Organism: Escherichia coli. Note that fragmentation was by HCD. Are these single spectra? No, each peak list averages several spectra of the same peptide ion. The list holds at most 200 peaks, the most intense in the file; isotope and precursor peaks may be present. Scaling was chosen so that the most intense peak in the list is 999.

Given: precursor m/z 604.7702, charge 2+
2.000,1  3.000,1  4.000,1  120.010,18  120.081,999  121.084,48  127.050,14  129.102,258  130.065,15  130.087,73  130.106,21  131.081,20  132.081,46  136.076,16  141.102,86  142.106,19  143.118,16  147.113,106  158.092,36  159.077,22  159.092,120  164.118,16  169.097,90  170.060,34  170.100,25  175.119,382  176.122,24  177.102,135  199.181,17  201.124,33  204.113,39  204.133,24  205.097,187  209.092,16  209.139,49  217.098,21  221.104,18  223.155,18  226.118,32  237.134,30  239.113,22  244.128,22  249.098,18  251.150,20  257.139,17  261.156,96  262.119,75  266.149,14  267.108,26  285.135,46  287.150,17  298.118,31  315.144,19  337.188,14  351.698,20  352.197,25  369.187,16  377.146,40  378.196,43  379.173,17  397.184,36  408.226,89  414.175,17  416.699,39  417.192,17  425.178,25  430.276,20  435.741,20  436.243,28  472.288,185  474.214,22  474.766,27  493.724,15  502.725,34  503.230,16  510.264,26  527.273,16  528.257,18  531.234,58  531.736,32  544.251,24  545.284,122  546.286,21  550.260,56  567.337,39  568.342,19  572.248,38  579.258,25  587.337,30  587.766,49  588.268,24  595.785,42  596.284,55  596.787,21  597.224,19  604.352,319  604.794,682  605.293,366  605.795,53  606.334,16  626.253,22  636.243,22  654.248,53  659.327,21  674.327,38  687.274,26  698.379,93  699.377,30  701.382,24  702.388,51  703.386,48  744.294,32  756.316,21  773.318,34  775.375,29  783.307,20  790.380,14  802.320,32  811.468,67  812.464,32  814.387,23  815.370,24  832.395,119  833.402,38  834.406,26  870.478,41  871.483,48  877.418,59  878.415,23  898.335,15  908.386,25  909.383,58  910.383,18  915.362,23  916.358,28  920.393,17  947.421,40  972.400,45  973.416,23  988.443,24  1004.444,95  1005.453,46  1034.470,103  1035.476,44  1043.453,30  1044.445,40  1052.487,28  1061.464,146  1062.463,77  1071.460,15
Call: FGGDGTEHFNK 0.99
Modified residues: none
Chemical formula: C53H73N15O18
Calculated mass: 1207.5258 Da
From protein: Respiratory nitrate reductase 1 alpha chain (narG, P09152)
Protein positions: 435-445
Stretches of unproven order: none
Ion assignments: 147.113: y1, 261.156: y2, 408.226: y3, 545.284: y4, 674.327: y5, 775.375: y6, 832.395: y7, 416.699: y7^2+, 947.421: y8, 474.214: y8^2+, 1004.444: y9, 502.725: y9^2+, 1061.464: y10, 531.234: y10^2+, 205.097: b2, 262.119: b3, 377.146: b4, 129.102: y1-H2O, 130.087: y1-NH3, 244.128: y2-NH3, 527.273: y4-H2O, 528.257: y4-NH3, 814.387: y7-H2O, 815.370: y7-NH3, 493.724: y9-H2O^2+, 1043.453: y10-H2O, 783.307: b8-H2O, 177.102: a2, 131.081: int(GT-CO), 159.077: int(GT), 239.113: int(EH-CO), 249.098: int(EH-H2O), 257.139: int(HF-CO), 267.108: int(EH), 285.135: int(HF), 414.175: int(EHF), 425.178: int(GTEH), 120.081: immonium F, 121.084: immonium F 13C, 130.106: y1-H2O 13C, 503.230: y9^2+ 13C, 531.736: y10^2+ 13C, 546.286: y4 13C, 833.402: y7 13C, 834.406: y7 13C2, 1005.453: y9 13C, 1062.463: y10 13C